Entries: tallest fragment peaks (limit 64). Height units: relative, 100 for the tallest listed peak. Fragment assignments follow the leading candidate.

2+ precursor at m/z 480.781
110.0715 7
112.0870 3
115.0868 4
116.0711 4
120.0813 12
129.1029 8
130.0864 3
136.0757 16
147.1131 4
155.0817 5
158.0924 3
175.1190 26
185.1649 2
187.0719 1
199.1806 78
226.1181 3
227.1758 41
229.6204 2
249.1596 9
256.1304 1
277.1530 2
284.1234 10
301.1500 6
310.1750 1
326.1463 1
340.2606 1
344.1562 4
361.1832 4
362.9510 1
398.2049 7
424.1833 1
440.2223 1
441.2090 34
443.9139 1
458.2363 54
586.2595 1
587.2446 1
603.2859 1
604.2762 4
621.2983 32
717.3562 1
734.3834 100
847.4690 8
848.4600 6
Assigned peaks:
  734.3834 y6
  199.1806 a2
  458.2363 y4
  227.1758 b2
  441.2090 y4-NH3
  621.2983 y5
  175.1190 y1
  136.0757 immonium Y
  284.1234 int PGE
  249.1596 int LY-CO
  847.4690 y7
  155.0817 int PG
  344.1562 y3-NH3
  361.1832 y3
  604.2762 y5-NH3
  158.0924 y1-NH3
  112.0870 immonium R-NH3
  277.1530 int LY
  229.6204 y4++
  603.2859 y5-H2O
  187.0719 int GE
  340.2606 b3
  717.3562 y6-NH3
  440.2223 y4-H2O
Peptide: IILYPGER
Match confidence: 99%
Explained intensity: 85%

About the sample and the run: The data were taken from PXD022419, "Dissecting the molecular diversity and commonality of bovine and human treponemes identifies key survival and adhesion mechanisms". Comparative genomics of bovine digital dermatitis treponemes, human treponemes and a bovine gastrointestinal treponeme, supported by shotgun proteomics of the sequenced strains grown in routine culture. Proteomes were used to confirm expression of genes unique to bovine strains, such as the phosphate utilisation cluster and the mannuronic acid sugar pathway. Sample conditions: material: cell pellet. Peptides were generated by digestion with trypsin. The measurements were made on Q Exactive.